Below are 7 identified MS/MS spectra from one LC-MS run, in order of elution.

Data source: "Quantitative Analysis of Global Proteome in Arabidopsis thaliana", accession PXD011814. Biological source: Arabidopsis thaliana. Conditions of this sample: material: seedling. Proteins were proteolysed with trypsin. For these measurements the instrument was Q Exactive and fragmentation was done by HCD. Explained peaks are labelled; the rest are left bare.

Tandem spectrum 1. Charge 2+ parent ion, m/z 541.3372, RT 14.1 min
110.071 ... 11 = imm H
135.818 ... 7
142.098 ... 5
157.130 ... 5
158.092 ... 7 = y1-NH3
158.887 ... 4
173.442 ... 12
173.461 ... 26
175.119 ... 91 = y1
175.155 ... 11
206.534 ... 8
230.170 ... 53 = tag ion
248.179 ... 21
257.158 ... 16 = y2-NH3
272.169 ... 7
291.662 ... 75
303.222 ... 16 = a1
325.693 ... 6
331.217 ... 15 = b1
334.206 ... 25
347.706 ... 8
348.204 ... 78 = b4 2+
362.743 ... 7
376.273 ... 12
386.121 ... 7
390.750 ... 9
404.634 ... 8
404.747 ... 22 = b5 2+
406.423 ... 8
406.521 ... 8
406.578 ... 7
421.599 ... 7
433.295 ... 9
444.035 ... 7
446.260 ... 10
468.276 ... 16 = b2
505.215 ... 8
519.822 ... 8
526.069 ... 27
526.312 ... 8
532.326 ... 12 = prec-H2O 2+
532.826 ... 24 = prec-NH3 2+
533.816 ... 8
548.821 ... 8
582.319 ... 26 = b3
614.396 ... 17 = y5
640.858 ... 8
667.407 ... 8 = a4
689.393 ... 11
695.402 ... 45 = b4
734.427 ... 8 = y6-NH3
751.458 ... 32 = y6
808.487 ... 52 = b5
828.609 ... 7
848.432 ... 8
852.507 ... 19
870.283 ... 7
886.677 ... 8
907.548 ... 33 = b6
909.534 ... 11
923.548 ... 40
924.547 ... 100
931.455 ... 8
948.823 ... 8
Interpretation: [TMT6plex]-THNLIVR, probability 95%
Molecular formula: C45[13C]4H85N14[15N]O12
Observed mass: 1080.660 Da

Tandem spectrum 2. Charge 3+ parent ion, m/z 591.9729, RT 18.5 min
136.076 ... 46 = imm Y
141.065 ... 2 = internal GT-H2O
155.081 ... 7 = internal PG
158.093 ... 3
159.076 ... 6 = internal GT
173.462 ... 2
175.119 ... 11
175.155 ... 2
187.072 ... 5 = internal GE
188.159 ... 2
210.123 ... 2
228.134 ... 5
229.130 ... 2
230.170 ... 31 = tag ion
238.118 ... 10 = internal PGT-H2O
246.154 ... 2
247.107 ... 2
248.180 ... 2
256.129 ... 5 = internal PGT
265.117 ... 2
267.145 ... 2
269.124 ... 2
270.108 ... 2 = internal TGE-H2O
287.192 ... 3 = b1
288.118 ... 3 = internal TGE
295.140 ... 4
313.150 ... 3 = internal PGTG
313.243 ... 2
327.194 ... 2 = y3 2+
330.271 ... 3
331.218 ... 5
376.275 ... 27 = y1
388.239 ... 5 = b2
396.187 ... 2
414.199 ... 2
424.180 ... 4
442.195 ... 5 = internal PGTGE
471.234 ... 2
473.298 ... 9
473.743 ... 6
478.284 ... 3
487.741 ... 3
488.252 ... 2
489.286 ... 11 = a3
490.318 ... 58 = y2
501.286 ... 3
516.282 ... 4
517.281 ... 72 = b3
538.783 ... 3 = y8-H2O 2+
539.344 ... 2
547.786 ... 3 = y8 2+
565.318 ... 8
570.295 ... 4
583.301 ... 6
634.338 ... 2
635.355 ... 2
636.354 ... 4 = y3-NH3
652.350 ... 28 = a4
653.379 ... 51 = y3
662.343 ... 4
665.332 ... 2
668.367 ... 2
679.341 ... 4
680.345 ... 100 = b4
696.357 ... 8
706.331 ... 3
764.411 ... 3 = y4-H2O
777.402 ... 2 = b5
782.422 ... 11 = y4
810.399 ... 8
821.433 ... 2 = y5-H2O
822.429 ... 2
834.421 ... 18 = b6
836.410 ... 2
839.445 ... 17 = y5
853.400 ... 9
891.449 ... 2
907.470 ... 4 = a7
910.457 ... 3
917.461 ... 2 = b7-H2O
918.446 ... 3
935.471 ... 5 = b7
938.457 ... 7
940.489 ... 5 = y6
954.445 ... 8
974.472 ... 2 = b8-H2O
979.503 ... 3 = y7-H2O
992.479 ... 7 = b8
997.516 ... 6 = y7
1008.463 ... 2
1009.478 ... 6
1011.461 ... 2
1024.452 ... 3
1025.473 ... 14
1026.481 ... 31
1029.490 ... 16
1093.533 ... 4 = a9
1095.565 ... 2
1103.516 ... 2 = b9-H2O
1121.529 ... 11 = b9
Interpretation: [TMT6plex]-GTEYPGTGEYNK[TMT6plex], probability 99%
Molecular formula: C73[13C]8H122N16[15N]2O26
Observed mass: 1772.897 Da

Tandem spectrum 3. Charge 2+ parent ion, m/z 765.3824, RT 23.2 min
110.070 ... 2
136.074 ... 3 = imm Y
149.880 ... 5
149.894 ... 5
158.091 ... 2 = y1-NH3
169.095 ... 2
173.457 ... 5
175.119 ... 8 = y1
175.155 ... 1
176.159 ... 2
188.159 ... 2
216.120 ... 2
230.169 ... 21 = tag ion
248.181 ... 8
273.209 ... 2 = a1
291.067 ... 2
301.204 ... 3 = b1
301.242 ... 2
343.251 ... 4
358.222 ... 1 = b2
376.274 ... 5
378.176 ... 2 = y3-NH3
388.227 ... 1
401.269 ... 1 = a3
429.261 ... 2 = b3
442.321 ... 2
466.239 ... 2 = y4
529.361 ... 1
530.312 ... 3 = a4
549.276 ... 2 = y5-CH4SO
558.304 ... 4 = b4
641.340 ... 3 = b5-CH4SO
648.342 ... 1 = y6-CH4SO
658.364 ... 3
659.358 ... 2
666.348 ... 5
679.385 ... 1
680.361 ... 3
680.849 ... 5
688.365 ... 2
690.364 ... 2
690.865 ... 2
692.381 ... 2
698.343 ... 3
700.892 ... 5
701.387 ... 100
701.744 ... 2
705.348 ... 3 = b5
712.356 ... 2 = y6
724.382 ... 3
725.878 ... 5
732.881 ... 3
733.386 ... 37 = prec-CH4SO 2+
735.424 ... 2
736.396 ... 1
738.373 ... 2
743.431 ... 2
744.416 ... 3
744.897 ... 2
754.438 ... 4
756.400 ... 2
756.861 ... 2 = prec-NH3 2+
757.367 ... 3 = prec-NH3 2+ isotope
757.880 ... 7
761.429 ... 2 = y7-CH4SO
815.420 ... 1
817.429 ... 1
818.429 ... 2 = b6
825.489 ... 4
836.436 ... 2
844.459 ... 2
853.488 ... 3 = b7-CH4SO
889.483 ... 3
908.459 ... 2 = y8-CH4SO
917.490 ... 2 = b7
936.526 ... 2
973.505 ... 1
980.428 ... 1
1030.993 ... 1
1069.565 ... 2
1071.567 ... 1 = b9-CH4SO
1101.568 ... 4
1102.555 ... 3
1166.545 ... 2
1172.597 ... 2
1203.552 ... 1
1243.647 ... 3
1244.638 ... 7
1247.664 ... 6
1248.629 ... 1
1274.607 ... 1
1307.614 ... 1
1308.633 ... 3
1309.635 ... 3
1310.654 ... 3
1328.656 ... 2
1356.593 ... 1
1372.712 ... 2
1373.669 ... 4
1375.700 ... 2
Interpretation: [TMT6plex]-AGAEM[Oxidation]LVM[Oxidation]AYGR, probability 90%
Molecular formula: C62[13C]4H109N16[15N]O20S2
Observed mass: 1528.750 Da

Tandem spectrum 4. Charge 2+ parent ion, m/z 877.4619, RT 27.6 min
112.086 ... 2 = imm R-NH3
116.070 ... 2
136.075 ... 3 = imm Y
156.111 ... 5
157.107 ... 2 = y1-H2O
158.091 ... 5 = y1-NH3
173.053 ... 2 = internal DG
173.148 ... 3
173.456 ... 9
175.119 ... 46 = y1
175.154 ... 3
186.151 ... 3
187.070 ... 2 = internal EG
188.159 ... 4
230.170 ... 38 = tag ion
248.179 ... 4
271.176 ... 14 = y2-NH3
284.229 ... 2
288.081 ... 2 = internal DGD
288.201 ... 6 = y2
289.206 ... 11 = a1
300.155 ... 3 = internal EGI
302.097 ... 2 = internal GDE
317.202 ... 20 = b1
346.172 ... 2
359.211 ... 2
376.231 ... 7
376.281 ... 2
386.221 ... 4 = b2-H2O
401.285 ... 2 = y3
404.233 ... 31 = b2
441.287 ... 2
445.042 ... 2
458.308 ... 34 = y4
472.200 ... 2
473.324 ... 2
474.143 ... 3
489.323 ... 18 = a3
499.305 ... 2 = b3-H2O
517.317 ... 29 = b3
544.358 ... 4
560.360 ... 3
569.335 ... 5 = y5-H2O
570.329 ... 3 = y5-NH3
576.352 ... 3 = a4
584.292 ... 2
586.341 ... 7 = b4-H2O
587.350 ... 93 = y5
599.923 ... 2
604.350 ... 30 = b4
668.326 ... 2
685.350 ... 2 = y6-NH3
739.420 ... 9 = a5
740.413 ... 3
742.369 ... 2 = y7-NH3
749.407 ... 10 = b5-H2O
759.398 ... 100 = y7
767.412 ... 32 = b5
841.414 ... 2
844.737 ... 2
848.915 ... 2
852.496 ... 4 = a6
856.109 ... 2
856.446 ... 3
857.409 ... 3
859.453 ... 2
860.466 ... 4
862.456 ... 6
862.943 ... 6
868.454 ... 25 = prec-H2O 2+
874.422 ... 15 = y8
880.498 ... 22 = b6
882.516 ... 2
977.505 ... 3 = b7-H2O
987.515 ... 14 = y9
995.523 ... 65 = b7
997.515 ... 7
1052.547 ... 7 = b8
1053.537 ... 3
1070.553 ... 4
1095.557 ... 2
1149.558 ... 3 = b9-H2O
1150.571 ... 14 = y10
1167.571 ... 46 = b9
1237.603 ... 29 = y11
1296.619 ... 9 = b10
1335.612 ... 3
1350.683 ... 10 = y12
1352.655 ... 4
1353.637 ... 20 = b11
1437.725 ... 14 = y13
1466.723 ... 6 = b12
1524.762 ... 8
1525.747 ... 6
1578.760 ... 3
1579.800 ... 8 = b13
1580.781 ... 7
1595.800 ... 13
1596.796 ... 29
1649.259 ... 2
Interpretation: [TMT6plex]-SSISYIDGDEGILR, probability 99%
Molecular formula: C73[13C]4H125N18[15N]O27
Observed mass: 1752.909 Da

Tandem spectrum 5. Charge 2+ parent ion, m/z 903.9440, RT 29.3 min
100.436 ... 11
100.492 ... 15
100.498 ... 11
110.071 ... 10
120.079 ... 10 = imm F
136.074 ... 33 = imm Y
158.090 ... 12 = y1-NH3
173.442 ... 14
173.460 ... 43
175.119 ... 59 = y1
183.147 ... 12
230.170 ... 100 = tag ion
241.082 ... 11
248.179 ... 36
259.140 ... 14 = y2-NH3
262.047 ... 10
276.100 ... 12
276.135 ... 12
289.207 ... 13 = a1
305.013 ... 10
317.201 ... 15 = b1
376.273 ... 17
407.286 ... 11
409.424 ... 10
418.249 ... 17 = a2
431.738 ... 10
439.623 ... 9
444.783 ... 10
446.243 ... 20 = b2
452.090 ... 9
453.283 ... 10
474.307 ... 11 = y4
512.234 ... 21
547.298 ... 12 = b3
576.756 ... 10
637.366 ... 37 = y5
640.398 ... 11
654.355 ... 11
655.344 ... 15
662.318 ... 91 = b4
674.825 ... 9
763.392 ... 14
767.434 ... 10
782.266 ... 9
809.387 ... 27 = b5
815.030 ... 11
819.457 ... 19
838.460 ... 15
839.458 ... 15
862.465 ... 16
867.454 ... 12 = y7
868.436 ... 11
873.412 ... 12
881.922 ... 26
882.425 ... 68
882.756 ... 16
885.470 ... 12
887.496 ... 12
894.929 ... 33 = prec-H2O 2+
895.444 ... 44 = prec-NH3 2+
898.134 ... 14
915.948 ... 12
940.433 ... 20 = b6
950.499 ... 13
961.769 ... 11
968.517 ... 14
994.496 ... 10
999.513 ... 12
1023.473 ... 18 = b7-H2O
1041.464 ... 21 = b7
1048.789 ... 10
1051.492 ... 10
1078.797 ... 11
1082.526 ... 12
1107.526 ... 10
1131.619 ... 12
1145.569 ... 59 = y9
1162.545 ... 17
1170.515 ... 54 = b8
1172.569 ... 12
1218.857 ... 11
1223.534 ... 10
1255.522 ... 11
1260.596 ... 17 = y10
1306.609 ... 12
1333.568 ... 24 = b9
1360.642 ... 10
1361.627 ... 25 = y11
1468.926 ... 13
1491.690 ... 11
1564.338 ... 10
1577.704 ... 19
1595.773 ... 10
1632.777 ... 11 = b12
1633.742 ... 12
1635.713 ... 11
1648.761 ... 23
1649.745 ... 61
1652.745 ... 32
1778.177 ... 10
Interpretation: [TMT6plex]-SETDFMTEYVVTR, probability 99%
Molecular formula: C76[13C]4H124N17[15N]O27S
Observed mass: 1805.873 Da

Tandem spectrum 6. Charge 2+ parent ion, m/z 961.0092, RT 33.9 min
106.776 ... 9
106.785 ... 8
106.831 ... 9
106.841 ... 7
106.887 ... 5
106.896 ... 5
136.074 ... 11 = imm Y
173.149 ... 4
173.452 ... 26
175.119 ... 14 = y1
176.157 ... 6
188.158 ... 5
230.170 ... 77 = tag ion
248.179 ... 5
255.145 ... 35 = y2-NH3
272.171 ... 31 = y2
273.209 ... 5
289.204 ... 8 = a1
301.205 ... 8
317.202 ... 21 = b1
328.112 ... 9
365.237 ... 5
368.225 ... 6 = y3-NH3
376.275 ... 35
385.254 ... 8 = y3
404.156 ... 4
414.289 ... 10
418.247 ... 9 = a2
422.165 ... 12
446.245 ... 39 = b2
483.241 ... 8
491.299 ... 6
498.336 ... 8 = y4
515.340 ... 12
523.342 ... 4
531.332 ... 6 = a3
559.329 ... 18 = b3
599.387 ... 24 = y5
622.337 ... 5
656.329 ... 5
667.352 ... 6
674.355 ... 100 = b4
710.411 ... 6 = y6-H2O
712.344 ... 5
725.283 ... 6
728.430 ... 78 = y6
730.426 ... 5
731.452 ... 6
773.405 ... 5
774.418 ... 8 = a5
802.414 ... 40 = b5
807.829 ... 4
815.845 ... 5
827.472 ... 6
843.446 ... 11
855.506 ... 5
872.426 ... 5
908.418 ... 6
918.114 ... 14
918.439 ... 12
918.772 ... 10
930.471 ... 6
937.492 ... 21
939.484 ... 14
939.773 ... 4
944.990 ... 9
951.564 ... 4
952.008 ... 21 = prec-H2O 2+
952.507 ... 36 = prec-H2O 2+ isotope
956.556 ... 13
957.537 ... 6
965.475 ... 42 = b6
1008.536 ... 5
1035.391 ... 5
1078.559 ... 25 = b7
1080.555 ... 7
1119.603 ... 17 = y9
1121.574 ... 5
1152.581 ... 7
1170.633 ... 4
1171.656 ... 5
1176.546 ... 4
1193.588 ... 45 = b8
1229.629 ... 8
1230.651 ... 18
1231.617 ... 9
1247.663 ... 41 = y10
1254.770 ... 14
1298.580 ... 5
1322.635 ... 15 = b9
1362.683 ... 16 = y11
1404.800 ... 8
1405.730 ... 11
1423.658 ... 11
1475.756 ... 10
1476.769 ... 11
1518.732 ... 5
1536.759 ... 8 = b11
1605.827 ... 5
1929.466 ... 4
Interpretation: [TMT6plex]-SELDQYLDETLLPR, probability 99%
Molecular formula: C82[13C]4H138N19[15N]O29
Observed mass: 1920.004 Da

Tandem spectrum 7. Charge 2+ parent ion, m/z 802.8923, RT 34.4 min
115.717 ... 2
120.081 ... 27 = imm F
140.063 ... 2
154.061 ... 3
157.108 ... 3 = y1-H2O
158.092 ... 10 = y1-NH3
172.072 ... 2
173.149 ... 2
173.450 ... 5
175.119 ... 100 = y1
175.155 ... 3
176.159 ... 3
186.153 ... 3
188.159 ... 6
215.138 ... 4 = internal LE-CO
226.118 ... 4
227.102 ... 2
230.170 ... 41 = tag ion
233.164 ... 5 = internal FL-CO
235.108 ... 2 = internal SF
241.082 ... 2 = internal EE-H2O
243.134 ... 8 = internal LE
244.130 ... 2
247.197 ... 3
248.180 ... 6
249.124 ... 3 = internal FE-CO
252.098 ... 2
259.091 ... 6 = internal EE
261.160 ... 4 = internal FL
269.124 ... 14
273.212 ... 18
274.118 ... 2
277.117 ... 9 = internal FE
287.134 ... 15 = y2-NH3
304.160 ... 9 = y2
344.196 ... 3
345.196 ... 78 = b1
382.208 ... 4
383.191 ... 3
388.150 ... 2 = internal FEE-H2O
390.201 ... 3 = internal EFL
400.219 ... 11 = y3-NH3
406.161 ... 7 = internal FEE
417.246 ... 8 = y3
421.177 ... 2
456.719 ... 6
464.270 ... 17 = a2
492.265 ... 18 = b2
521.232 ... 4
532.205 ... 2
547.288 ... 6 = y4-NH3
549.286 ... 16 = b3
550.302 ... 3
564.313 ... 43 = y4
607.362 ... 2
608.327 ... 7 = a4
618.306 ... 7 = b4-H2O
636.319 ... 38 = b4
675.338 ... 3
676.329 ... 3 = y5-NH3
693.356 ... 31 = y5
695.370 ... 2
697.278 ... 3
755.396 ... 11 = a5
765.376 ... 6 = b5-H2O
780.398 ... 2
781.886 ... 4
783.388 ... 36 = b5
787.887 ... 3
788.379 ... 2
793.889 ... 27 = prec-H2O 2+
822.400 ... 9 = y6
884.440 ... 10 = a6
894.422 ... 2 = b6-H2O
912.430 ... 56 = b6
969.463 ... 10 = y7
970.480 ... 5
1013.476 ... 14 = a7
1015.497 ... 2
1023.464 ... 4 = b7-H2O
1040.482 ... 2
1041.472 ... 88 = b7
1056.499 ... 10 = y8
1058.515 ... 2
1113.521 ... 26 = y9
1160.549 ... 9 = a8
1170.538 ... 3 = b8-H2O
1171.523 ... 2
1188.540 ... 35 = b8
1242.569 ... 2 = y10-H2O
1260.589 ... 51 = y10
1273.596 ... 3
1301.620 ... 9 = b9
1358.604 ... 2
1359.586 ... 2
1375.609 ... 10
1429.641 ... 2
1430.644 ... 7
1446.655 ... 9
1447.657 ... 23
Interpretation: [TMT6plex]-DFGSFEEFLER, probability 99%
Molecular formula: C71[13C]4H106N15[15N]O23
Observed mass: 1603.770 Da